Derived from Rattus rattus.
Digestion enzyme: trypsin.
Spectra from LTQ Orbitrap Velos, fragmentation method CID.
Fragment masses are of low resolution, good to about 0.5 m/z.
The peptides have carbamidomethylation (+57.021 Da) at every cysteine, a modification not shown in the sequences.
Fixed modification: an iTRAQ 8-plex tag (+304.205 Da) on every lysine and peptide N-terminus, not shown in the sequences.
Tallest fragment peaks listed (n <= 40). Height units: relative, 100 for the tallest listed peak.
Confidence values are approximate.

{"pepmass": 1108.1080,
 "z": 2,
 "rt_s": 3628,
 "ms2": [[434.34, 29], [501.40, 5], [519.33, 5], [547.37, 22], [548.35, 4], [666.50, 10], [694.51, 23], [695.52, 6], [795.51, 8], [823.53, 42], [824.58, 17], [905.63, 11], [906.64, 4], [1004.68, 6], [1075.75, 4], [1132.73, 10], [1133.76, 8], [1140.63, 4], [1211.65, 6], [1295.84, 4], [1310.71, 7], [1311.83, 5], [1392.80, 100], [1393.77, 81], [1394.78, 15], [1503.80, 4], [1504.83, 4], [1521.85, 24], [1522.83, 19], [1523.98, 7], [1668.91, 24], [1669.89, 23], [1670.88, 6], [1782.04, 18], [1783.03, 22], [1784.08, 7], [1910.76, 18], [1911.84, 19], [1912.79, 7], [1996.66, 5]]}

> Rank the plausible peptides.
ELFEPYGAVYQINVLR, 0.99

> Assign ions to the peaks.
  501.40 y4
  905.63 y7 +YQI
  1004.68 y8 +V
  1075.75 y9 +A
  1132.73 y10 +G
  1295.84 y11 +Y
  1392.80 y12 +P
  1521.85 y13 +E
  1668.91 y14 +F
  1782.04 y15 +L
  434.34 b1 +E
  547.37 b2 +L
  694.51 b3 +F
  823.53 b4 +E
  1140.63 b7 +PYG
  1211.65 b8 +A
  1310.71 b9 +V
  1503.80 y13-H2O
  1504.83 y13-NH3
  519.33 a2
  666.50 a3
  795.51 a4
  548.35 b2 13C
  695.52 b3 13C
  824.58 b4 13C
  906.64 y7 13C
  1133.76 y10 13C
  1311.83 b9 13C
  1393.77 y12 13C
  1522.83 y13 13C
  1669.89 y14 13C
  1783.03 y15 13C

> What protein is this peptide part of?
CUGBP Elav-like family member 2 (Celf2, Q792H5, Rattus norvegicus), residues 58 to 73.

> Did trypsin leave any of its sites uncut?
No, none.